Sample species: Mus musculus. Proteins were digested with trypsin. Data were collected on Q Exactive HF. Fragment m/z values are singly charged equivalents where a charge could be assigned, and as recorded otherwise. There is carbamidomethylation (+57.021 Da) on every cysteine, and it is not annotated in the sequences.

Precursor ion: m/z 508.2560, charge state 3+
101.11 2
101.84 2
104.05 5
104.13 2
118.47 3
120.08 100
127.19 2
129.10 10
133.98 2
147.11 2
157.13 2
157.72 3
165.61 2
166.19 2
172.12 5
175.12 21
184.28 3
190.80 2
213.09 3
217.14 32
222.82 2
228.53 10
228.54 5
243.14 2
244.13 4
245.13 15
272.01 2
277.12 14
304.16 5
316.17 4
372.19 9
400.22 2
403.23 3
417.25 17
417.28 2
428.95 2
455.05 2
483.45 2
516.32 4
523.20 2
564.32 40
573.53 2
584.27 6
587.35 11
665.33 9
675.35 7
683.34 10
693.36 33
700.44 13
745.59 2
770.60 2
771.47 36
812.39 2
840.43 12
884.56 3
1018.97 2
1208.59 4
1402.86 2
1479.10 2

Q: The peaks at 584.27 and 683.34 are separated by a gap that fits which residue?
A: It works out to 99.07, which fits valine (V) (residue mass 99.07).

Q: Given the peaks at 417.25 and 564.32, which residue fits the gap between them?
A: Observed 147.07, residue mass 147.07, matched to phenylalanine (F).

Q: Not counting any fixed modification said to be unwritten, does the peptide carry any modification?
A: No modifications to list.

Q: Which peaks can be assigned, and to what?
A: y1 (175.12), y2 (304.16), y3 (417.25), y4 (564.32), y5 (693.36), y6 (840.43), b2 (244.13), b3 (372.19), b5 (584.27), b6 (683.34), y3-NH3 (400.22), y5-H2O (675.35), b6-H2O (665.33), b7-H2O (812.39), int PD (213.09), int LE (243.14), int FE (277.12), imm. K (101.11), imm. F (120.08)

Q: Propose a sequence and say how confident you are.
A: DKQPDVFEFLER [99%]

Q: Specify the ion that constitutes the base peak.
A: mz=120.08; ion=imm. F; description=the immonium ion of phenylalanine

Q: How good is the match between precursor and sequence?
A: The calculated value is m/z 508.2561, and the resulting error is -0.1 ppm.

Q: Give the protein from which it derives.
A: CCAAT/enhancer-binding protein zeta (Cebpz, P53569), residues 161 to 172.